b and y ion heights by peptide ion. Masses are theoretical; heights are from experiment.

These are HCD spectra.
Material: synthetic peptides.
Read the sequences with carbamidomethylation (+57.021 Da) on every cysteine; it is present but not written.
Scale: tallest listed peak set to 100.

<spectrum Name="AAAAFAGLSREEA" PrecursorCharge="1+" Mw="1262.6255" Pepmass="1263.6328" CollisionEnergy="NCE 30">
<peak_mz>214.119 285.156 432.224 503.261 560.283 591.273 673.367 761.379 832.416 916.500 1045.542 1121.559 1174.585 1192.596</peak_mz>
<y>7 13 22 12 16 7 15 14 12 29 18 8 50 100</y>
<annotation>"b3" "b4" "b5" "b6" "b7" "y5" "b8" "y7" "y8" "b10" "b11" "y11" "b12" "y12"</annotation>
</spectrum>

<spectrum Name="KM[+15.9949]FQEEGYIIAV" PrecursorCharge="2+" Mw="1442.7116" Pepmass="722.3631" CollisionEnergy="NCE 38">
<peak_mz>118.086 189.123 276.138 302.207 405.179 433.689 551.265 680.307 809.350 866.371 1029.435 1142.519</peak_mz>
<y>28 49 15 4 9 4 8 11 12 58 100 37</y>
<annotation>"y1" "y2" "b2" "y3" "b6++" "b7++" "b4" "b5" "b6" "b7" "b8" "b9"</annotation>
</spectrum>

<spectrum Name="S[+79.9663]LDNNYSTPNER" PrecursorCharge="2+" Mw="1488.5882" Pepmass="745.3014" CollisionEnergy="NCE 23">
<peak_mz>175.119 281.090 304.162 396.117 418.204 510.160 515.257 547.747 605.260 616.305 624.203 661.802 703.337 787.266 866.400 874.298 975.346 980.443 1094.486 1209.513</peak_mz>
<y>4 7 2 4 2 3 100 5 7 39 11 1 84 16 39 2 3 17 20 11</y>
<annotation>"y1" "b2" "y2" "b3" "y3" "b4" "y4" "y9++" "y10++" "y5" "b5" "y11++" "y6" "b6" "y7" "b7" "b8" "y8" "y9" "y10"</annotation>
</spectrum>

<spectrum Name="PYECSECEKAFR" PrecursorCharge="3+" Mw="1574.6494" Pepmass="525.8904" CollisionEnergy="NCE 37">
<peak_mz>175.119 261.123 261.163 322.187 390.166 393.224 405.700 470.221 513.737 521.319 550.197 593.753 637.229 650.362 658.274 739.806 766.271 810.393 939.435 1026.467 1186.498 1315.541</peak_mz>
<y>50 35 3 40 22 97 23 6 27 82 10 64 3 55 27 16 3 93 45 100 57 10</y>
<annotation>"y1" "b2" "y4++" "y2" "b3" "y3" "y6++" "y7++" "y8++" "y4" "b4" "y9++" "b5" "y5" "y10++" "y11++" "b6" "y6" "y7" "y8" "y9" "y10"</annotation>
</spectrum>

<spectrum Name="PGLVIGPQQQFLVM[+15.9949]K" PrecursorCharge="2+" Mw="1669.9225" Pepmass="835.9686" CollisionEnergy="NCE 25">
<peak_mz>147.113 155.081 268.166 294.148 367.234 393.217 480.318 506.301 537.340 567.802 596.313 652.855 653.369 702.389 758.931 762.451 781.428 890.509 909.486 1018.568 1134.598 1165.636 1191.619 1278.720 1304.703 1377.789 1403.771 1524.824</peak_mz>
<y>3 7 40 20 79 10 49 6 20 4 5 8 8 6 2 2 4 3 4 3 38 5 100 10 47 12 7 3</y>
<annotation>"y1" "b2" "b3" "y2" "b4" "y3" "b5" "y4" "b6" "y9++" "y10++" "y11++" "y5" "y12++" "y13++" "b8" "y6" "b9" "y7" "b10" "y9" "b11" "y10" "b12" "y11" "b13" "y12" "b14"</annotation>
</spectrum>

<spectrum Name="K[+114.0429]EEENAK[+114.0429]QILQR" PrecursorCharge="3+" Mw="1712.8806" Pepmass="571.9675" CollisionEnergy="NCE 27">
<peak_mz>175.119 303.178 329.206 372.188 372.662 416.262 450.275 485.793 501.230 529.249 529.346 542.815 593.278 630.273 649.820 657.404 671.857 706.362 736.379 744.316 770.392 815.353 899.542 1057.491 1185.549</peak_mz>
<y>14 21 2 9 2 59 20 11 8 25 60 4 15 9 13 100 9 4 3 10 2 30 9 5 2</y>
<annotation>"y1" "y2" "y5++" "b2" "b5++" "y3" "y6++" "y7++" "b3" "b7++" "y4" "y8++" "b8++" "b4" "b9++" "y5" "y10++" "b10++" "y11++" "b5" "b11++" "b6" "y6" "b7" "b8"</annotation>
</spectrum>

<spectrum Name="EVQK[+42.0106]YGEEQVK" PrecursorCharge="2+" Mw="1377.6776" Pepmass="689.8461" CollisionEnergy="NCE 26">
<peak_mz>147.113 229.118 246.181 357.177 374.240 426.709 503.282 511.761 527.282 575.791 625.325 632.325 689.346 690.346 852.410 876.410 1005.452 1022.515 1150.574 1232.579</peak_mz>
<y>13 7 8 8 5 2 13 9 15 38 3 8 100 19 85 2 1 36 12 1</y>
<annotation>"y1" "b2" "y2" "b3" "y3" "y7++" "y4" "y8++" "b4" "y9++" "y10++" "y5" "y6" "b5" "y7" "b7" "b8" "y8" "y9" "b10"</annotation>
</spectrum>

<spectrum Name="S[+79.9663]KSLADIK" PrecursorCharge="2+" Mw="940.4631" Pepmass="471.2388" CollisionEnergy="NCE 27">
<peak_mz>147.113 260.197 375.224 387.740 446.261 559.345 646.377 682.281</peak_mz>
<y>18 100 3 2 4 14 38 8</y>
<annotation>"y1" "y2" "y3" "y7++" "y4" "y5" "y6" "b6"</annotation>
</spectrum>

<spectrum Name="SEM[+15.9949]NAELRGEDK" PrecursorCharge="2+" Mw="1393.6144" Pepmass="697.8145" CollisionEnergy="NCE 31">
<peak_mz>147.113 217.082 262.140 364.117 448.204 478.160 549.197 589.777 604.305 624.762 654.298 678.240 717.389 846.432 917.469 947.425 1031.512 1133.489 1178.547 1248.516</peak_mz>
<y>38 36 71 20 17 6 16 100 25 7 13 5 49 56 40 7 57 32 15 26</y>
<annotation>"y1" "b2" "y2" "b3" "y4" "b4" "b5" "y10++" "y5" "b11++" "y11++" "b6" "y6" "y7" "y8" "b8" "y9" "b10" "y10" "b11"</annotation>
</spectrum>

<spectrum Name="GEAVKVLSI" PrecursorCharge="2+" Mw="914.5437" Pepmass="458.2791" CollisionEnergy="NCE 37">
<peak_mz>132.102 187.071 219.134 258.108 332.218 357.177 485.272 559.381 584.340 658.450 697.424 729.487 784.456</peak_mz>
<y>53 100 49 47 2 16 4 19 14 5 6 4 2</y>
<annotation>"y1" "b2" "y2" "b3" "y3" "b4" "b5" "y5" "b6" "y6" "b7" "y7" "b8"</annotation>
</spectrum>

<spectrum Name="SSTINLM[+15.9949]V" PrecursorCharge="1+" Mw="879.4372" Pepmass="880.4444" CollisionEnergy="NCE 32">
<peak_mz>175.071 265.122 276.119 378.206 389.203 492.249 503.246 605.333 616.330 763.365</peak_mz>
<y>2 100 21 43 14 16 23 4 44 6</y>
<annotation>"b2" "y2" "b3" "y3" "b4" "y4" "b5" "y5" "b6" "b7"</annotation>
</spectrum>

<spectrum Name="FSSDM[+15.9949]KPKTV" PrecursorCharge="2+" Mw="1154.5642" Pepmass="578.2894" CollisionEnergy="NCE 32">
<peak_mz>118.086 219.134 235.108 322.140 347.229 360.210 417.723 437.167 444.282 461.239 519.750 572.377 584.202 712.297 719.412 834.439 921.471 937.445</peak_mz>
<y>6 29 66 10 6 7 6 8 43 43 12 14 5 5 20 16 100 11</y>
<annotation>"y1" "y2" "b2" "b3" "y3" "y6++" "y7++" "b4" "y4" "y8++" "b9++" "y5" "b5" "b6" "y6" "y7" "y8" "b8"</annotation>
</spectrum>

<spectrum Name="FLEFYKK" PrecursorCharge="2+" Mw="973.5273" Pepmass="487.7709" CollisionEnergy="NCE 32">
<peak_mz>147.113 261.160 275.208 293.173 357.695 390.202 414.237 438.271 537.271 585.340 714.382 827.466</peak_mz>
<y>11 32 28 3 1 17 9 22 2 35 100 41</y>
<annotation>"y1" "b2" "y2" "y4++" "y5++" "b3" "y6++" "y3" "b4" "y4" "y5" "y6"</annotation>
</spectrum>

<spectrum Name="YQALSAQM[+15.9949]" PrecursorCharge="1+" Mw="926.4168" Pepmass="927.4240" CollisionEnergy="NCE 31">
<peak_mz>166.053 292.129 294.112 363.166 365.149 452.181 476.250 563.282 565.265 634.320 636.302 762.378</peak_mz>
<y>25 68 60 100 25 29 10 8 10 6 10 4</y>
<annotation>"y1" "b2" "y2" "b3" "y3" "y4" "b4" "b5" "y5" "b6" "y6" "b7"</annotation>
</spectrum>